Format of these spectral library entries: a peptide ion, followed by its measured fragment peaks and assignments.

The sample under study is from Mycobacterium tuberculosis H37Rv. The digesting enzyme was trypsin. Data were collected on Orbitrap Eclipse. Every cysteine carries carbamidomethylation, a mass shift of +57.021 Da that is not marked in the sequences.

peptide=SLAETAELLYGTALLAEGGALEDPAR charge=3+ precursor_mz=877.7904
136.08 : 6 "imm. Y"
173.09 : 4 "int TA"
173.13 : 25 "a2"
175.12 : 9 "y1"
185.13 : 4 "int LA"
201.09 : 10 "int AE"
201.12 : 13 "b2"
272.16 : 9 "b3"
284.13 : 4 "int DPA"
302.14 : 4 "int AET"
304.13 : 7
314.17 : 5 "int LAE"
326.18 : 7 "y3-17"
343.21 : 100 "y3"
401.20 : 6 "b4"
458.24 : 18 "y4"
484.24 : 5 "b5-18"
537.27 : 4
555.28 : 6 "b6-18"
573.29 : 4 "b6"
587.28 : 17 "y5"
616.31 : 4
651.83 : 6
684.32 : 9 "b7-18"
700.37 : 20 "y6"
702.34 : 8
728.38 : 4
771.40 : 11 "y7"
797.41 : 9 "b8-18"
815.42 : 11 "b8"
828.42 : 24 "y8"
885.44 : 59 "y9"
910.49 : 7 "b9-18"
928.50 : 11 "b9"
1014.49 : 36 "y10"
1085.52 : 43 "y11"
1091.56 : 4 "b10"
1198.61 : 17 "y12"
1302.66 : 5 "b13-18"
1311.69 : 6 "y13"
Probability correct: 99%

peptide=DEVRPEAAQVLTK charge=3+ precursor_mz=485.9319
120.08 : 32
127.09 : 10
129.10 : 12 "y1-18"
130.09 : 9 "y1-17"
141.10 : 20
147.11 : 13 "y1"
155.08 : 13
169.10 : 13
175.12 : 11
177.10 : 23
181.06 : 21
191.12 : 9
217.08 : 49 "a2"
239.15 : 9
244.17 : 16
245.08 : 17 "b2"
248.16 : 28 "y2"
361.24 : 15 "y3"
370.23 : 12
386.21 : 12
393.22 : 23
402.23 : 100
460.31 : 14 "y4"
499.74 : 40
556.83 : 20 "y10^2"
571.35 : 11 "y5-17"
588.37 : 12 "y5"
606.36 : 64 "y11^2"
642.39 : 11
659.41 : 9 "y6"
706.39 : 28
726.34 : 16 "b6"
738.37 : 12
739.45 : 39
752.41 : 15
797.38 : 15 "b7"
803.45 : 53
851.47 : 16
964.56 : 11
998.48 : 21
Probability correct: 99%

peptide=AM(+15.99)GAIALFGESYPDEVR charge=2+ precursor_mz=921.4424
127.09 : 12
138.05 : 16
155.08 : 45 "b2-64"
169.13 : 33
175.12 : 24 "y1"
197.13 : 24
226.12 : 13
268.17 : 24
274.19 : 19 "y2"
276.10 : 39 "b3"
283.14 : 11 "b4-64"
319.14 : 12 "a4"
326.17 : 47
330.19 : 37
347.14 : 24 "b4"
365.22 : 12
403.23 : 23 "y3"
461.24 : 10
489.23 : 29
499.26 : 10
598.28 : 13 "y5-17"
602.32 : 14
615.31 : 21 "y5"
683.35 : 100
730.38 : 12
747.35 : 60
782.42 : 35
846.42 : 15
865.41 : 23 "y7"
910.48 : 38
974.48 : 15
1023.56 : 40
1051.47 : 36 "y9"
1087.56 : 11
1186.62 : 42
1198.54 : 40 "y10"
1311.63 : 18 "y11"
1315.67 : 34
1382.66 : 30 "y12"
1511.79 : 22
Probability correct: 99%